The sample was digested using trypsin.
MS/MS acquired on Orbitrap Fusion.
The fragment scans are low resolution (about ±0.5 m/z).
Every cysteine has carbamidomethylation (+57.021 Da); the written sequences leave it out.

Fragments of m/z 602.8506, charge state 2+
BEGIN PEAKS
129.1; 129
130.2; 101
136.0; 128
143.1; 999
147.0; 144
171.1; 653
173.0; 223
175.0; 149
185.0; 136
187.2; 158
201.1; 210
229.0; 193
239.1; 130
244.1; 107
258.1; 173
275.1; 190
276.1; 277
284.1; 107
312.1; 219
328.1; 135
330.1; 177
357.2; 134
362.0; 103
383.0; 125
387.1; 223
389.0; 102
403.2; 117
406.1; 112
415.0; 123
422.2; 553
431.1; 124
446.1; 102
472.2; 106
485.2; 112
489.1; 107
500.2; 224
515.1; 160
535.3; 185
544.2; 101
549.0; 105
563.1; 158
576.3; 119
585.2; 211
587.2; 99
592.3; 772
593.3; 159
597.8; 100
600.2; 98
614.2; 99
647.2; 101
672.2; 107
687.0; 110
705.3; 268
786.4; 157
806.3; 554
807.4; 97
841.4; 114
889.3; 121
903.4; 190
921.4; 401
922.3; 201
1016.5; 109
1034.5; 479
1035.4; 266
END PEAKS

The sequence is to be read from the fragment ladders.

The precursor ion at m/z 602.8506 carries charge 2+, so its neutral mass is 1203.687 Da.

y ions: C-terminus first, starting mass water plus a proton (19.018):
y1 147.0: +128.0 = K/Q
y2 275.1: +128.1 = K/Q
y3 422.2: +147.1 = F
y4 535.3: +113.1 = L/I
y5 592.3: +57.0 = G
y6 705.3: +113.0 = L/I
y7 806.3: +101.0 = T
y8 921.4: +115.1 = D
y9 1034.5: +113.1 = L/I
The last y ion falls 170.2 short of MH+, which corresponds to possibly A + V, or G + L/I

b-ion series, N-terminus onward, starting at 1.007 (a proton):
b2 171.1: +170.1 = possibly A + V, or G + L/I
b3 284.1: +113.0 = L/I
b5 500.2: +216.1 = possibly D + T, or E + S

What the steps support is [170.1]LDTLGLF(K/Q)(K/Q); they leave the rest open. Read L as L or I.

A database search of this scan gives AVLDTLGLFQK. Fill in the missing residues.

170.1: AV, 170.106 by calculation
Calculated mass 1203.686 Da; observed 1203.687 Da.

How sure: 99%
Assigned peaks:
147.0  y1 +K
275.1  y2 +Q
422.2  y3 +F
535.3  y4 +L
592.3  y5 +G
705.3  y6 +L
806.3  y7 +T
921.4  y8 +D
1034.5  y9 +L
171.1  b2 +AV
284.1  b3 +L
500.2  b5 +DT
258.1  y2-NH3
903.4  y8-H2O
1016.5  y9-H2O
143.1  a2
472.2  a5
593.3  y5 iso1
807.4  y7 iso1
922.3  y8 iso1
1035.4  y9 iso1